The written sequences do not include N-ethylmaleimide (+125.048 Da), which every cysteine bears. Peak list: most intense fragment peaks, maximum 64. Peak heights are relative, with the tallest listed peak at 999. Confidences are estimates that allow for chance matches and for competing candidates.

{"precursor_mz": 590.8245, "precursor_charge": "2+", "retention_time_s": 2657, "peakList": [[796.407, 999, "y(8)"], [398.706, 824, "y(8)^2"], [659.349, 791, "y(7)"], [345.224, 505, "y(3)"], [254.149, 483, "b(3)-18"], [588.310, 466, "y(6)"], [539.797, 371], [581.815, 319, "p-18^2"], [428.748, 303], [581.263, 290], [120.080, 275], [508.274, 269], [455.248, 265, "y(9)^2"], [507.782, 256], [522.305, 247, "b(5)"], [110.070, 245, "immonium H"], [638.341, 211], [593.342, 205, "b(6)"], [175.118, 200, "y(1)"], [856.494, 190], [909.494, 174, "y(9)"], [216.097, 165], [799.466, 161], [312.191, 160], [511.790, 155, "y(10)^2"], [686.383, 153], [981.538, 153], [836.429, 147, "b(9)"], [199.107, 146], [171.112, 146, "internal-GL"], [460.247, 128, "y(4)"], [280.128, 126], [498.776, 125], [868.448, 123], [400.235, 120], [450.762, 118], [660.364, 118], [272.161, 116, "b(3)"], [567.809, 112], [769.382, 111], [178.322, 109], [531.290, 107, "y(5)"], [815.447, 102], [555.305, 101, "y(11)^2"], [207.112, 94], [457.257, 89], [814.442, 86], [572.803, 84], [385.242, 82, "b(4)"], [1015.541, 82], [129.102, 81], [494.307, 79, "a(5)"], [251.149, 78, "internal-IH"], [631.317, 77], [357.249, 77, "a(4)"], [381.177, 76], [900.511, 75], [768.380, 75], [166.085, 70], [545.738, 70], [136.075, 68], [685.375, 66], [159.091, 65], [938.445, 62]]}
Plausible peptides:
1) ASLIHAGADGLR, probability 99%
Modified residues: none | Molecular formula: C50H85N17O16 | Error: -1.3 ppm | Intensity explained: 56% | Backbone bonds with an ion: 10 of 11 | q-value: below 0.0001 | Cleavage: one end was not made by the enzyme | Residues whose order the peaks leave open: G10-L11

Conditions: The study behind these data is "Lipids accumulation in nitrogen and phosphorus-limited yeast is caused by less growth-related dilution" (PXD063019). The study covers Yarrowia lipolytica and Rhodotorula toruloides. Proteins were cut into peptides with trypsin. Fragmentation | HCD.